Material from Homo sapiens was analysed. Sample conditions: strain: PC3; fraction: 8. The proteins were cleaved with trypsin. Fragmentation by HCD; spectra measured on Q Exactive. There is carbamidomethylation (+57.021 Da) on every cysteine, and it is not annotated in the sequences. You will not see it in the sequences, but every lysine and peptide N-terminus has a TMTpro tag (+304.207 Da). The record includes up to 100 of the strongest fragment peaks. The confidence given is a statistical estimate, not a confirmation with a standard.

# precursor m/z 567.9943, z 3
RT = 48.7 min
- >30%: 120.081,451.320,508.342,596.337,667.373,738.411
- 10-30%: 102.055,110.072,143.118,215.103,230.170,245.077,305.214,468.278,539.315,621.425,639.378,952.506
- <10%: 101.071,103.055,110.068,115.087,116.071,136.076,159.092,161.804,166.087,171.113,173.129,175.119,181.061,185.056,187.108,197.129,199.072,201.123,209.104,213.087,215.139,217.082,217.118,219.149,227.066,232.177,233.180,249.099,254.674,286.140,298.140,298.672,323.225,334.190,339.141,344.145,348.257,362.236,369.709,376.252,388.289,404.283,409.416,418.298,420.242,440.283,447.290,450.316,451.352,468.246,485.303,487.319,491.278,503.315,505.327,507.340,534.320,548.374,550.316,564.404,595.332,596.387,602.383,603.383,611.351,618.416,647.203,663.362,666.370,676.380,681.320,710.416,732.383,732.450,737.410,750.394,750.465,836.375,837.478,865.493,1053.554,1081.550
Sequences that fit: {"YAGAAVDELGK": "near certain"}
Modified residues: only the fixed ones
Elemental formula: C64[13C]14H126N14[15N]4O23
Calculated monoisotopic mass: 1700.9594 Da
Precursor error: +1.0 ppm
Matched intensity: 69%
Backbone bonds with an ion: 10 of 10
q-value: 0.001
Organism: Homo sapiens
Precursor neutral mass: 1700.961 Da
Order not fixed by the main ion series: none
Fragment assignments:
451.32  y1
508.34  y2
254.67  y2++
621.43  y3
750.47  y4
865.49  y5
468.28  b1
539.32  b2
596.34  b3
667.37  b4
738.41  b5
837.48  b6
952.51  b7
1081.55  b8
440.28  a1
639.38  a4
710.42  a5
1053.55  a8
143.12  internal-AV-CO
171.11  internal-AV
187.11  internal-VD-CO
215.10  internal-VD
217.08  internal-DE-CO
227.07  internal-DE-H2O
245.08  internal-DE
286.14  internal-AVD
344.15  internal-VDE
102.06  E immonium
136.08  Y immonium
305.21  cleaved tag